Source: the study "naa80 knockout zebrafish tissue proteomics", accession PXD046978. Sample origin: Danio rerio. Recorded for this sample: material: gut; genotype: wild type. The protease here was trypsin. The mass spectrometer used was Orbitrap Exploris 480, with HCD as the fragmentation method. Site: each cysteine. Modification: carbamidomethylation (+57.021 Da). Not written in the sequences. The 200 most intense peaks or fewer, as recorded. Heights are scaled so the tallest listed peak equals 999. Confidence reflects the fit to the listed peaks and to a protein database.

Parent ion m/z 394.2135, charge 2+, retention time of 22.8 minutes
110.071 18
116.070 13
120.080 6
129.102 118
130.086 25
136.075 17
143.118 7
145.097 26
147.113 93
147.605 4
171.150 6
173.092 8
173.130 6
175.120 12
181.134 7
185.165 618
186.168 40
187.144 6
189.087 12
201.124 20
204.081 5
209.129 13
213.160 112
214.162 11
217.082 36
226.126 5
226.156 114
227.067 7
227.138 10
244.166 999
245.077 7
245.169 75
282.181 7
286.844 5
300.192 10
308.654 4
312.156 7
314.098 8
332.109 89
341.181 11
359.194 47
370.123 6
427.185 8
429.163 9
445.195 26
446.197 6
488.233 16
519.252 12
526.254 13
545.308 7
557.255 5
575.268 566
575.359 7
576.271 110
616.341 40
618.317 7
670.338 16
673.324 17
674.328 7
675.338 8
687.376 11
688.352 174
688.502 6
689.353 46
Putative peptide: VISEDPK, 99%
PTMs: none | Formula: C34H58N8O13 | Calculated monoisotopic mass: 786.4123 Da | Precursor mass error: +0.1 ppm | Matched intensity: 92% | Cleavages seen: 6 of 6 | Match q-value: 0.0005 | Protein: Vitellogenin 2 (vtg2, Q1MTC4) | Position in protein: 167-173 | Taxon: Danio rerio | Peptide ends: one end was not made by the enzyme | Residues whose order the peaks leave open: none
Interpreted peaks: 244.166 y2+; 185.165 a2+; 575.268 y5+; 688.352 y6+; 129.102 y1-H2O+; 226.156 y2-H2O+; 213.160 b2+; 576.271 y5+ isotope; 147.113 y1+; 332.109 internal SED; 245.169 y2+ isotope; 359.194 y3+; 689.353 y6+ isotope; 186.168 a2+ isotope; 217.082 internal SE; 445.195 internal ISED; 130.086 y1-NH3+; 201.124 internal IS; 670.338 y6-H2O+; 488.233 y4+; 526.254 b5-H2O+; 189.087 internal SE-CO; 341.181 y3-H2O+; 214.162 b2+ isotope; 227.138 y2-NH3+; 300.192 b3+; 429.163 internal SEDP; 314.098 internal SED-H2O; 245.077 internal ED; 282.181 b3-H2O+; 227.067 internal ED-H2O; 173.130 internal IS-CO; 446.197 internal ISED isotope; 557.255 y5-H2O+